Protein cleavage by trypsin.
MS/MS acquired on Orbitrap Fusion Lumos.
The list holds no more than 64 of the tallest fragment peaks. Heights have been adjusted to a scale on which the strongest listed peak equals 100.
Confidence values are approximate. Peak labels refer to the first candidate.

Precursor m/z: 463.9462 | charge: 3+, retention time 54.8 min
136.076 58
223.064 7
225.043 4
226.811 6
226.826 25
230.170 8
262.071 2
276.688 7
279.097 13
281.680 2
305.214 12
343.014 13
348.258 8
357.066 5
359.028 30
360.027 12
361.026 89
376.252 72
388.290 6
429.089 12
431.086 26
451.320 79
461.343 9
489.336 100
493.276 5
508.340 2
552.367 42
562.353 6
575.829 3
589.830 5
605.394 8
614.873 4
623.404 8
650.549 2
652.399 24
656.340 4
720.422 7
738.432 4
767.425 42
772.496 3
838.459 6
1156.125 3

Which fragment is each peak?
m/z 451.320: y1+ +K[TMTpro]
m/z 552.367: y2+ +T
m/z 276.688: y2++
m/z 623.404: y3+ +A
m/z 738.432: y4+ +D
m/z 376.252: b1+ +[TMTpro]-A
m/z 489.336: b2+ +L
m/z 652.399: b3+ +Y
m/z 767.425: b4+ +D
m/z 838.459: b5+ +A
m/z 605.394: y3-H2O+
m/z 720.422: y4-H2O+
m/z 348.258: a1+
m/z 461.343: a2+
m/z 279.097: internal-YD
m/z 136.076: imm(Y)
m/z 305.214: tag ion

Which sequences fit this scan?
[TMTpro]-ALYDATK[TMTpro] (99%)

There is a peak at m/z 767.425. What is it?
The signal at m/z 767.425 corresponds to b4+, namely the first 4 residues (ALYD), charge 1+.